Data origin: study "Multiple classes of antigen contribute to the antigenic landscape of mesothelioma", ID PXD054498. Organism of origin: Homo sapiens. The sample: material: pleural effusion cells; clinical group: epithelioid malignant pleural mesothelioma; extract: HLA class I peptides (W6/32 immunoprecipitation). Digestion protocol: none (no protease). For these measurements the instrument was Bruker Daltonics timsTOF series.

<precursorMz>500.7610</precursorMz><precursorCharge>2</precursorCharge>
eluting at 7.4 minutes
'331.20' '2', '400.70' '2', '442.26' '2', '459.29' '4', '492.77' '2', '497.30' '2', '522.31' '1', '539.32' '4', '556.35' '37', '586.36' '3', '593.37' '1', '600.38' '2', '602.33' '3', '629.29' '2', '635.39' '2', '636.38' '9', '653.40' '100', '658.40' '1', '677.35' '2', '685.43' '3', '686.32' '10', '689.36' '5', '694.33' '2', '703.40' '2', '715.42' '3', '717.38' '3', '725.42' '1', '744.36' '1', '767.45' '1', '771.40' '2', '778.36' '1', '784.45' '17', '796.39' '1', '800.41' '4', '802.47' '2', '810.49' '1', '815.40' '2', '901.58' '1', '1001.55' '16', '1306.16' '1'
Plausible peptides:
1. DTMPPKGVR | almost certain
Calculated mass: 999.5172 Da | Error: -9.7 ppm | Matched intensity: 67% | Cleavages seen: 5 of 8 | Observed mass: 999.507 Da
Annotated peaks: y3 at 331.20 | y4-NH3 at 442.26 | y4 at 459.29 | y5-NH3 at 539.32 | y5 at 556.35 | y6-NH3 at 636.38 | y6 at 653.40 | y7-NH3 at 767.45 | y7 at 784.45